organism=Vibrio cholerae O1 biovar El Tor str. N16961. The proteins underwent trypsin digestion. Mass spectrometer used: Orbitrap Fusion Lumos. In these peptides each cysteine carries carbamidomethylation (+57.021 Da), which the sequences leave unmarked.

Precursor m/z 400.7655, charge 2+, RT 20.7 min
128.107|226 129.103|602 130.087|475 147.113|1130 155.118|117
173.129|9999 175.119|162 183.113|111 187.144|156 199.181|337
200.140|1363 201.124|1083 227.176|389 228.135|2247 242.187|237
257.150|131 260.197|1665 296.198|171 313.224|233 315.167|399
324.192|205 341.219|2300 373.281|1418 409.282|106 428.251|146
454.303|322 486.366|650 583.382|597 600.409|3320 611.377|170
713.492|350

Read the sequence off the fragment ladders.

Precursor: m/z 400.7655; charge: 2+; neutral mass: 799.516 Da.

Here is the y series, read from the C-terminus and starting from water plus a proton (19.018):
y1 147.113: +128.095 = K
y2 260.197: +113.084 = L/I
y3 373.281: +113.084 = L/I
y4 486.366: +113.085 = L/I
y5 600.409: +114.043 = N
y6 713.492: +113.083 = L/I
How far from the last y ion to MH+? 87.03 = S

b series, read from the N-terminus, starting from a proton (1.007):
b2 201.124: +200.117 = a gap that fits L/I + S, or T + V (order open)
b3 315.167: +114.043 = N
b4 428.251: +113.084 = L/I
Between the last b ion and the whole peptide (MH+ - H2O): 354.26 = a gap that this step does not resolve

The spectrum is assigned to SLNILLK, calculated mass 799.517 Da. Note that the steps do not separate L from I.

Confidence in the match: 0.99
Ion assignments:
mz,ion
129.103,y1-H2O
130.087,y1-NH3
147.113,y1
173.129,a2
183.113,b2-H2O
199.181,internal IL-CO
200.140,internal LN-CO
201.124,b2
227.176,internal IL
228.135,internal LN
242.187,y2-H2O
260.197,y2
315.167,b3
341.219,internal LNI
373.281,y3
428.251,b4
454.303,internal LNIL
486.366,y4
583.382,y5-NH3
600.409,y5
713.492,y6